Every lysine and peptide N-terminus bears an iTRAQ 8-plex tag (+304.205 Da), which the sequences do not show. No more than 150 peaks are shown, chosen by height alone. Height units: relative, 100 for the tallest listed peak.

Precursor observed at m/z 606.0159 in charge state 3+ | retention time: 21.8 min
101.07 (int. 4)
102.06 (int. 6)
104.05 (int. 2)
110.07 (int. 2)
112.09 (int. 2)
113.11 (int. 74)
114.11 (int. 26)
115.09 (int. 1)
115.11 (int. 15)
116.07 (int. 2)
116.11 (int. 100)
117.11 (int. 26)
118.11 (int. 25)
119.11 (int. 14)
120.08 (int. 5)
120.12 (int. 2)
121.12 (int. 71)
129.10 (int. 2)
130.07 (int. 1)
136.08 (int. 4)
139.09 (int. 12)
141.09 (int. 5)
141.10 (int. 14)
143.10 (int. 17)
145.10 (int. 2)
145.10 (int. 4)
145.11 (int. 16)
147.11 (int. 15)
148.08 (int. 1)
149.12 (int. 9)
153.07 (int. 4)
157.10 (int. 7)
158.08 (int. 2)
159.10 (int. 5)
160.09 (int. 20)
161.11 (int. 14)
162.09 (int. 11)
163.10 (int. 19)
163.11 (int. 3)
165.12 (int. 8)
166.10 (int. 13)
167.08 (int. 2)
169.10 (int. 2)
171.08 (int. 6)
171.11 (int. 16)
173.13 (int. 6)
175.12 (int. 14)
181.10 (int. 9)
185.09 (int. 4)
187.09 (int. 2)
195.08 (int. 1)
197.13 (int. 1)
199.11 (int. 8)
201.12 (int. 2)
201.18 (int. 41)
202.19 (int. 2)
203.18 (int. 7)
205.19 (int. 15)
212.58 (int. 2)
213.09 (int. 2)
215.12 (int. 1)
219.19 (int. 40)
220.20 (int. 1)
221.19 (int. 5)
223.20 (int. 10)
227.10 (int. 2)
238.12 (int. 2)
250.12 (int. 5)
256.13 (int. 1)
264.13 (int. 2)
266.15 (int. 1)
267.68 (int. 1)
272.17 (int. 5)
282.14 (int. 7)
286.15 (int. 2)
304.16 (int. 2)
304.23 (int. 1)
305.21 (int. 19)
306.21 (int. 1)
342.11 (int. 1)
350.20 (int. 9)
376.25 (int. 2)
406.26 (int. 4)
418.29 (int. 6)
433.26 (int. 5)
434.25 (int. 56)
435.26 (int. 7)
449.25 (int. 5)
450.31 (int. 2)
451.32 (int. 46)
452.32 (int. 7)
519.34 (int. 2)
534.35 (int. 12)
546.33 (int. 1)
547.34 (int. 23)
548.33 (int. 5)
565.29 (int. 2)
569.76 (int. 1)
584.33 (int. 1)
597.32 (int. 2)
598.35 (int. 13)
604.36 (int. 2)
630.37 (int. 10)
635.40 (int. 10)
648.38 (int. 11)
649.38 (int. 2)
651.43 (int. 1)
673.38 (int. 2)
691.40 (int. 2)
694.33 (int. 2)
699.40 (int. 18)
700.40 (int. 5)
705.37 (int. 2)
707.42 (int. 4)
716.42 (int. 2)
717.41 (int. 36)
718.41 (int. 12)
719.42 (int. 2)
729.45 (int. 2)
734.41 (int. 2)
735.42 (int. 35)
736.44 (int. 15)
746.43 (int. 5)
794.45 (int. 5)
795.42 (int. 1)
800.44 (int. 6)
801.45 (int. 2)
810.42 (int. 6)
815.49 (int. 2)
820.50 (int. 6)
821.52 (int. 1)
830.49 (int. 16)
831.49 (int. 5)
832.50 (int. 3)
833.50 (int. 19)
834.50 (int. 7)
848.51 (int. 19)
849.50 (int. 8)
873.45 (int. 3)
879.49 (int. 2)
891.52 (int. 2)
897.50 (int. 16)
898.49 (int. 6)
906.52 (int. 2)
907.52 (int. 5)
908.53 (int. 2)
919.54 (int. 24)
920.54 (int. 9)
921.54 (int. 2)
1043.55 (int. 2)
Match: EITSLAPTTM(ox)K
Confidence in the match: 0.99
Modifications: oxidation on M10
Explained intensity: 60%
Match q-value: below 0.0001
Protein: Beta-actin (A0A3Q1FDL3)
Protein positions: 316-326
Organism: Acanthochromis polyacanthus
Fragment annotation: immonium E = 102.06; immonium M = 104.05; tag reporter = 113.11; tag reporter = 114.11; tag reporter = 115.11; tag reporter = 116.11; tag reporter = 117.11; tag reporter = 118.11; tag reporter = 119.11; tag reporter = 120.12; tag reporter = 121.12; whole tag = 305.21; whole tag M+1 = 306.21; y(3)^2+ = 350.20; a(1) = 406.26; b(1) = 434.25; b(1) M+1 = 435.26; y(5)^2+ = 449.25; y(1) = 451.32; y(1) M+1 = 452.32; a(2) = 519.34; y(2)-64 = 534.35; b(2) = 547.34; y(2) = 598.35; b(3)-18 = 630.37; y(3)-64 = 635.40; b(3) = 648.38; b(3) M+1 = 649.38; y(3) = 699.40; y(3) M+1 = 700.40; a(4) = 707.42; b(4)-18 = 717.41; b(4)-18 M+1 = 718.41; b(4)-18 M+2 = 719.42; b(4) = 735.42; y(4) = 800.44; y(4) M+1 = 801.45; a(5) = 820.50; b(5)-18 = 830.49; y(5)-64 = 833.50; y(5)-64 M+1 = 834.50; b(5) = 848.51; b(5) M+1 = 849.50; y(5)-18 = 879.49; y(5) = 897.50; y(5) M+1 = 898.49; b(6) = 919.54; b(6) M+1 = 920.54; b(6) M+2 = 921.54

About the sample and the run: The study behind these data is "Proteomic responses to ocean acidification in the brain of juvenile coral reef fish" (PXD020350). The origin of the sample is Acanthochromis polyacanthus. Conditions of this sample: material: whole brain; time: juvenile, 5 weeks old; extract: protein, tryptic peptides, SCX fractionated; mixed channels: control and elevated CO2 (short-term, long-term, inter-generational) for sensitive and tolerant parental phenotypes. Peptides were produced with trypsin as the protease. What were the spectra measured on? Q Exactive HF.